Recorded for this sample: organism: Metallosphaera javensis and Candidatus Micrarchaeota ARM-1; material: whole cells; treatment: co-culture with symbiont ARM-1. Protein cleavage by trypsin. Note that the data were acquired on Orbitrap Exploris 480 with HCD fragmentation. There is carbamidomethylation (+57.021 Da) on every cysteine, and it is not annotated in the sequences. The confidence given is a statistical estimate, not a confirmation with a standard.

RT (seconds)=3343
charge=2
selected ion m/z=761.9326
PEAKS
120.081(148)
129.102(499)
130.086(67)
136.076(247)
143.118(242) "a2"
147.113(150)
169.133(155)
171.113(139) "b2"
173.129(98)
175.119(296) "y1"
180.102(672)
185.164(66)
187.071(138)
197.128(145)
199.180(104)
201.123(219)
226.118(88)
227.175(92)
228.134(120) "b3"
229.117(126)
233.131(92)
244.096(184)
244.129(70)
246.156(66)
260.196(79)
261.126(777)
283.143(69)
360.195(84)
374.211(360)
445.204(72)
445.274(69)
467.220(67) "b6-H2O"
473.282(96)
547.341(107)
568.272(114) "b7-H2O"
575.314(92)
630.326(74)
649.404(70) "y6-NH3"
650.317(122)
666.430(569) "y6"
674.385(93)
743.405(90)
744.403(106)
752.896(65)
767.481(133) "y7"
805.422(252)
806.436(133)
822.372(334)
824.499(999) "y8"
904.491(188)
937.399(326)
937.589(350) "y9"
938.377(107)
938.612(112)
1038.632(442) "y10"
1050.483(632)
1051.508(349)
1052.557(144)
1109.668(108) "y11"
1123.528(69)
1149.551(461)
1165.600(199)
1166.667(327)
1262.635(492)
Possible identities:
  GIGEGATIGTPPALLR (80%)
  GIGEGATIGTPPALIR (20%)
I/L variants: identical fragment masses.